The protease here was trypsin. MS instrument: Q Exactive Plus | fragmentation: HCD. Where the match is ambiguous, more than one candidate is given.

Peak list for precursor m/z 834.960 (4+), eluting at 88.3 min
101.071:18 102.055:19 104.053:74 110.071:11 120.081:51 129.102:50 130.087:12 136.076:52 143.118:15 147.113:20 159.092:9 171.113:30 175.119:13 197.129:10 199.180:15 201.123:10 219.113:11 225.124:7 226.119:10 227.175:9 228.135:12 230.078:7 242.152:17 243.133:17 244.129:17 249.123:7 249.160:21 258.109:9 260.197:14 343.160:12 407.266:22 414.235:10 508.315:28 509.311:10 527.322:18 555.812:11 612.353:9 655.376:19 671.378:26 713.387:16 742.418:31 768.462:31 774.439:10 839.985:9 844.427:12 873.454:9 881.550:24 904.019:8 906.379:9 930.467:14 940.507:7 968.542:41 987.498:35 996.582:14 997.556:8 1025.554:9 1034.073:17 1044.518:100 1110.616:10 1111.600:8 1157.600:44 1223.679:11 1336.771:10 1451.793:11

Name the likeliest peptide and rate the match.
* VADKIQLIENLLDKVNEMIIGGGM(ox)AFTFLK	0.99

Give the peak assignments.
| m/z | ion |
|---|---|
| 101.071 | imm(Q) |
| 102.055 | imm(E) |
| 104.053 | imm(M) |
| 120.081 | imm(F) |
| 129.102 | y1-H2O |
| 130.087 | y1-NH3 |
| 143.118 | a2 |
| 147.113 | y1 |
| 171.113 | b2 |
| 199.180 | int LI-CO |
| 219.113 | int AF |
| 225.124 | int IE-H2O |
| 227.175 | int LI |
| 228.135 | int NL |
| 242.152 | int IQ |
| 243.133 | int IE |
| 244.129 | int DK |
| 249.123 | int FT |
| 260.197 | y2 |
| 343.160 | int VNE |
| 407.266 | y3 |
| 414.235 | b4 |
| 508.315 | y4 |
| 509.311 | b5-H2O |
| 527.322 | b5 |
| 655.376 | b6 |
| 768.462 | b7 |
| 873.454 | y7 |
| 881.550 | b8 |
| 904.019 | b16^2 |
| 930.467 | y8 |
| 968.542 | b17^2 |
| 987.498 | y9 |
| 1025.554 | b18-NH3^2 |
| 1034.073 | b18^2 |
| 1044.518 | y10 |
| 1157.600 | y11 |
| 1223.679 | b23-H2O^2 |

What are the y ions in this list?
y1, y2, y3, y4, y7, y8, y9, y10 and y11.

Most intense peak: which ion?
m/z: 1044.518 | Ion: y10 | Description: the last 10 residues (GGGMAFTFLK), charge 1+